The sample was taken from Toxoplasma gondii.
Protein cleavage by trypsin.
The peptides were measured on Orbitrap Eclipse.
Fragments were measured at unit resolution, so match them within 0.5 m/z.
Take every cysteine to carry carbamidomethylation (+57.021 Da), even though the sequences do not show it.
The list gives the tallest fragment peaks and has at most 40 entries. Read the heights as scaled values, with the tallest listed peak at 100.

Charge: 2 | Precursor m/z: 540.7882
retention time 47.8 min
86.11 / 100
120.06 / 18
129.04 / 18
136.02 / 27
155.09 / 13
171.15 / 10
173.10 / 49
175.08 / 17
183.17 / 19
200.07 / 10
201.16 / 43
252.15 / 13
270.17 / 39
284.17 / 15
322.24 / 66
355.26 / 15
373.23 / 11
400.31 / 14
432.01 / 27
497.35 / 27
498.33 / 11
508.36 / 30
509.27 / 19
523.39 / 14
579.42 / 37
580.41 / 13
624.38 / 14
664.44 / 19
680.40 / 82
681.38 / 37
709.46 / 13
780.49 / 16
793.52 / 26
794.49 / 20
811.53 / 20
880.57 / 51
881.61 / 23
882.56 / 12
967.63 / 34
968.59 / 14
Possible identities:
- LSSLTAADFR | secure, 99%
Mods: none
Chemical formula: C47H77N13O16
Calculated monoisotopic mass: 1079.5611 Da
Precursor mass error: +0.7 ppm
Share of listed intensity explained: 59%
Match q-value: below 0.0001
Species: Toxoplasma gondii
Neutral mass: 1079.562 Da
Order not fixed by the main ion series: A7-D8
Ions assigned:
86.11 / 100 [unassigned]
120.06 / 18 [immonium F]
129.04 / 18 [unassigned]
136.02 / 27 [unassigned]
155.09 / 13 [unassigned]
171.15 / 10 [unassigned]
173.10 / 49 [a2]
175.08 / 17 [y1]
183.17 / 19 [b2-H2O]
200.07 / 10 [unassigned]
201.16 / 43 [b2]
252.15 / 13 [unassigned]
270.17 / 39 [b3-H2O]
284.17 / 15 [unassigned]
322.24 / 66 [y2]
355.26 / 15 [unassigned]
373.23 / 11 [unassigned]
400.31 / 14 [unassigned]
432.01 / 27 [y8-H2O^2]
497.35 / 27 [unassigned]
498.33 / 11 [unassigned]
508.36 / 30 [y4]
509.27 / 19 [unassigned]
523.39 / 14 [unassigned]
579.42 / 37 [y5]
580.41 / 13 [y5 M+1]
624.38 / 14 [unassigned]
664.44 / 19 [unassigned]
680.40 / 82 [y6]
681.38 / 37 [y6 M+1]
709.46 / 13 [unassigned]
780.49 / 16 [unassigned]
793.52 / 26 [y7]
794.49 / 20 [unassigned]
811.53 / 20 [unassigned]
880.57 / 51 [y8]
881.61 / 23 [y8 M+1]
882.56 / 12 [unassigned]
967.63 / 34 [y9]
968.59 / 14 [y9 M+1]